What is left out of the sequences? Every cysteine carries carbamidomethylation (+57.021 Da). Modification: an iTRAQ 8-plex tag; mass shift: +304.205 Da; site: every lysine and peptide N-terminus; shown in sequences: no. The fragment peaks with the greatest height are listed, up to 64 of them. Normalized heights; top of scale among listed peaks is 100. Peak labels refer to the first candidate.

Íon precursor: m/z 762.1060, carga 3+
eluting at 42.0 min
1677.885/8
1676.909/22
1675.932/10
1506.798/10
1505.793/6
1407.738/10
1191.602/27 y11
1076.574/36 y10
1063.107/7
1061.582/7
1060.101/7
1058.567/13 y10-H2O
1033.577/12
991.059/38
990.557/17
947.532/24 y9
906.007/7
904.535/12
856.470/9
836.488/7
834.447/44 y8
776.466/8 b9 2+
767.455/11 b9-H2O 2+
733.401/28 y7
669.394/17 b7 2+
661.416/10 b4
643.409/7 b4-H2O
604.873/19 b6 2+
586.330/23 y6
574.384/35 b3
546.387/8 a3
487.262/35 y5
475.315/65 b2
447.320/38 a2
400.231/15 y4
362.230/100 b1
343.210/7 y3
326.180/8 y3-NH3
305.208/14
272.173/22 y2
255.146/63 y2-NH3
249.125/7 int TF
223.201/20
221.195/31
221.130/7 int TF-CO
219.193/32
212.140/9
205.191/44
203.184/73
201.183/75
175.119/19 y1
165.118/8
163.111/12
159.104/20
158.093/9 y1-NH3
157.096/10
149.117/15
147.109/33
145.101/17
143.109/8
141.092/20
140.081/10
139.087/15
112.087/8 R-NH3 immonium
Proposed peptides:
1) GIVSKDEITFVSGAPR: 0.99
Calculated monoisotopic mass: 2283.3048 Da
Bond coverage: 15 of 15
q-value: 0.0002
Observed mass: 2283.296 Da
Stretches of unproven order: none

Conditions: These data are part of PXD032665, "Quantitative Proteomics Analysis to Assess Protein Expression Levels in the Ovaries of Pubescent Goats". Sample origin: Capra hircus. Ovarian proteins extracted, trypsin digested, iTRAQ labelled and pooled; Easy-nLC 1200 C18 nano-LC (60 min gradient) coupled to Orbitrap Exploris 480, nano-ESI positive, data-dependent acquisition with HCD. Sample details: strain: Anhui white goat; material: ovary; itraq mix: prepubertal and pubertal ovaries. Protein cleavage by trypsin.